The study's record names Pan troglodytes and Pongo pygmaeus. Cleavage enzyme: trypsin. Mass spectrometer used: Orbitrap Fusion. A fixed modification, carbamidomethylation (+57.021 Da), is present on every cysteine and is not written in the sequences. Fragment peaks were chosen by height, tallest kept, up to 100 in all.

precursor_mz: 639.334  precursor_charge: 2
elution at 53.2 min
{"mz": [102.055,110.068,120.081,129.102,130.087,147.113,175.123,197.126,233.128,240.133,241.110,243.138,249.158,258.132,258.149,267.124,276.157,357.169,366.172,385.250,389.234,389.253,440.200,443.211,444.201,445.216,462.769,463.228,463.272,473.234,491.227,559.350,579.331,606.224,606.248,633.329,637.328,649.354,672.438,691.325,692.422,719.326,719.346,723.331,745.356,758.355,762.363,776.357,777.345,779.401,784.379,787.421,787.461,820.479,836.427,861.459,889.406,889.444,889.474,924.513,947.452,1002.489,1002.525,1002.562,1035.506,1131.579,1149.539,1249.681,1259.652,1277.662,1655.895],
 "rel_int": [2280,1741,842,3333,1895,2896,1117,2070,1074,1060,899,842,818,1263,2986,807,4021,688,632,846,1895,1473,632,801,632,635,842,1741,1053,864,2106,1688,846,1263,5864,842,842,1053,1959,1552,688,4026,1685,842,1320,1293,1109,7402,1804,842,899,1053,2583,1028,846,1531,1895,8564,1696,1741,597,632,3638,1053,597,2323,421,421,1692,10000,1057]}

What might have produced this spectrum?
{"(-17.03)-QLEHDIGIIEK": "99%"}

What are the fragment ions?
102.055 (immonium E); 129.102 (y1-H2O); 130.087 (y1-NH3); 147.113 (y1); 197.126 (a2); 258.149 (y2-H2O); 276.157 (y2); 389.234 (y3); 445.216 (b8 2+); 462.769 (y8 2+); 463.228 (a4); 491.227 (b4); 559.350 (y5); 606.248 (b5); 672.438 (y6); 719.346 (b6); 758.355 (b7-H2O); 776.357 (b7); 787.461 (y7); 889.444 (b8); 924.513 (y8); 1002.525 (b9); 1131.579 (b10)

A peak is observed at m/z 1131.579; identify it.
m/z 1131.579 is assigned as b10, that is, the first 10 residues (QLEHDIGIIE), charge 1+.